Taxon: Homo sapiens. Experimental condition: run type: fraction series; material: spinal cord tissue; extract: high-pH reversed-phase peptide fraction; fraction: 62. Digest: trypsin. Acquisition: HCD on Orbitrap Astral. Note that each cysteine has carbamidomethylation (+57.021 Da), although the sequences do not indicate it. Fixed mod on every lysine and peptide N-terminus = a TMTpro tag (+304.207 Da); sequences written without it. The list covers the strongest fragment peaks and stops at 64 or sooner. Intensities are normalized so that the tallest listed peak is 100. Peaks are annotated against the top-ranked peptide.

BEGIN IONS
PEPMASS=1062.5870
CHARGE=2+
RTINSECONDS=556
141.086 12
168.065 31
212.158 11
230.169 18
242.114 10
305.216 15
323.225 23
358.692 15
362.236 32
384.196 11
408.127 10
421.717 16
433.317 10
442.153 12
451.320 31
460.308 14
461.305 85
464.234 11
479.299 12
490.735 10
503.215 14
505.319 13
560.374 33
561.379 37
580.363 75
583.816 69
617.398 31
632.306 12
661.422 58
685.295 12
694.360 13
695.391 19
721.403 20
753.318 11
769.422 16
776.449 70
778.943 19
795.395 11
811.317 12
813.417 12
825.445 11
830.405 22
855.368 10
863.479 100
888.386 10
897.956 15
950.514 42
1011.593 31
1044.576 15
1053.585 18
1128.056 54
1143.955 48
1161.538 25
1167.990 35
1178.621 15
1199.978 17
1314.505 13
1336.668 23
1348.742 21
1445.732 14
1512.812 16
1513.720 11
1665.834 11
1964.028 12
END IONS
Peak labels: 305.22 -> intact tag; 362.24 -> b1; 451.32 -> y1; 461.31 -> b2; 560.37 -> b3; 580.36 -> y2; 661.42 -> b4; 695.39 -> y3; 776.45 -> b5; 863.48 -> y5; 950.51 -> y6; 1053.59 -> prec-H2O(2+); 1178.62 -> y8; 1348.74 -> y10
Leading candidate: GVVTN(+0.98)GLDLSPADEK
Probability: 0.99
Modifications: deamidation on N5
Theoretical neutral mass: 2123.1607 Da
Error: -0.6 ppm
Bonds covered: 11 of 14
Protein: Neurofilament medium polypeptide (NEFM, P07197)
Species: Homo sapiens
Neutral mass: 2123.159 Da